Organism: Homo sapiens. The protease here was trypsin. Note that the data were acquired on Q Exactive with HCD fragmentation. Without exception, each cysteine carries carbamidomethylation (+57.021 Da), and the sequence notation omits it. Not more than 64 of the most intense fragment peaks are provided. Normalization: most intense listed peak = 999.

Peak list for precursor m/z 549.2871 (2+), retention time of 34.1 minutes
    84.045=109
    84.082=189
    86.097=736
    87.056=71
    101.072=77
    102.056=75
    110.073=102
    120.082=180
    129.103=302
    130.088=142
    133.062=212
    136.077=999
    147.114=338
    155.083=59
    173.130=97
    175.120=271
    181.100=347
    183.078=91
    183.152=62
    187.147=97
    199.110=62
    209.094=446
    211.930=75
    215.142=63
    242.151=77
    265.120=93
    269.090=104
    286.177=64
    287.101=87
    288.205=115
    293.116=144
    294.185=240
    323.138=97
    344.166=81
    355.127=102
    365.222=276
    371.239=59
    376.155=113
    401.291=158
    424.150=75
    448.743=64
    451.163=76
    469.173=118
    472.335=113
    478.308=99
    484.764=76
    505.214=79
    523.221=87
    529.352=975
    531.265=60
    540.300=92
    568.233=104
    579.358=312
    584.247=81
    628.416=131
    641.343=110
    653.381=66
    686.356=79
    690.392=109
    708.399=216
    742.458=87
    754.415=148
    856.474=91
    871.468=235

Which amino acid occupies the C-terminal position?
Residue: lysine (K).

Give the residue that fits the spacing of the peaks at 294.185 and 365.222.
Observed 71.037, residue mass 71.037, matched to alanine (A).

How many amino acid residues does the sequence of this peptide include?
It has 9 residues.

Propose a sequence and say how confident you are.
EPYETIAFK (99%)

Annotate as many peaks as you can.
136.077 is immonium Y; 86.097 is immonium L/I; 209.094 is b_2-H2O; 147.114 is y_1; 579.358 is y_5; 129.103 is y_1-H2O; 365.222 is y_3; 294.185 is y_2; 871.468 is y_7; 708.399 is y_6; 84.082 is immonium K-NH3; 120.082 is immonium F; 293.116 is internal-YE; 130.088 is y_1-NH3; 84.045 is immonium E-H2O; 690.392 is y_6-H2O; 478.308 is y_4; 187.147 is internal-TI-CO; 265.120 is internal-YE-CO; 484.764 is y_8 2+; 102.056 is a_1; 286.177 is internal-TIA; 215.142 is internal-TI; 199.110 is a_2